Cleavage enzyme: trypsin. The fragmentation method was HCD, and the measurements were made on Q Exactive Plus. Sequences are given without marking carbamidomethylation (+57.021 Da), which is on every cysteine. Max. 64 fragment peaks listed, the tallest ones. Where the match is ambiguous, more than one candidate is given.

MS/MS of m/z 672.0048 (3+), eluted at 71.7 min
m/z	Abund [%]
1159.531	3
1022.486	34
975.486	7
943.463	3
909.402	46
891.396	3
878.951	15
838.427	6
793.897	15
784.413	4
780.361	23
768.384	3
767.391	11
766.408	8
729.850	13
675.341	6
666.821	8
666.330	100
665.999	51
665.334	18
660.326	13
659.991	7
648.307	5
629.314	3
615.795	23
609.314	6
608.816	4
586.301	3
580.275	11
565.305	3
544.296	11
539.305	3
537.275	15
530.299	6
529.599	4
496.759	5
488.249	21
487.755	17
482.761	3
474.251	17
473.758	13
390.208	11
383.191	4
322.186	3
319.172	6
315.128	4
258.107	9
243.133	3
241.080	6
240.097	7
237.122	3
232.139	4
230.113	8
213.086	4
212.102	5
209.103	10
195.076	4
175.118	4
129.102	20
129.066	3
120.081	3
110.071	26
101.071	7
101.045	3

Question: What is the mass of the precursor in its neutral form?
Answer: It is 2012.993 Da, since (m/z − 1.00728) × 3 gives that value.

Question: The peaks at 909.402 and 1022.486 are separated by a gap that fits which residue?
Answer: Delta = 113.084; match: leucine or isoleucine (L/I) (residue mass 113.084).

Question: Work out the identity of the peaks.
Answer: {"y1 +R": 175.118, "y2 +G": 232.139, "y3 +S": 319.172, "y4 +A": 390.208, "y5 +F": 537.275, "y6 +Q": 665.334, "y7 +D": 780.361, "y8 +E": 909.402, "y9 +L": 1022.486, "y10 2+ +H": 580.275, "y11 2+ +A": 615.795, "y13 2+ +LD": 729.850, "y14 2+ +K": 793.897, "y16 2+ +GL": 878.951, "y16 3+": 586.301, "y17 2+ +E": 943.463, "y17 3+": 629.314, "b2 +QE": 258.107, "b3 +G": 315.128, "b7": 784.413, "b9 2+ +AH": 496.759, "b12 2+ +LED": 675.341, "y6-NH3": 648.307, "y8-H2O": 891.396, "b2-H2O": 240.097, "b2-NH3": 241.080, "b7-H2O": 766.408, "b7-NH3": 767.391, "b8-NH3": 838.427, "b9-NH3": 975.486, "b9-H2O 2+": 487.755, "b9-NH3 2+": 488.249, "b10-H2O 2+": 544.296, "b11-H2O 2+": 608.816, "b11-NH3 2+": 609.314, "b12-NH3 2+": 666.821, "a1": 101.071, "a2": 230.113, "p-H2O 3+": 665.999, "p-NH3 3+": 666.330, "int AH": 209.103, "int LE": 243.133, "int AHL": 322.186, "imm(H)": 110.071, "imm(F)": 120.081}

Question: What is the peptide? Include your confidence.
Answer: QEGLKLDAHLEDQFASGR, 0.99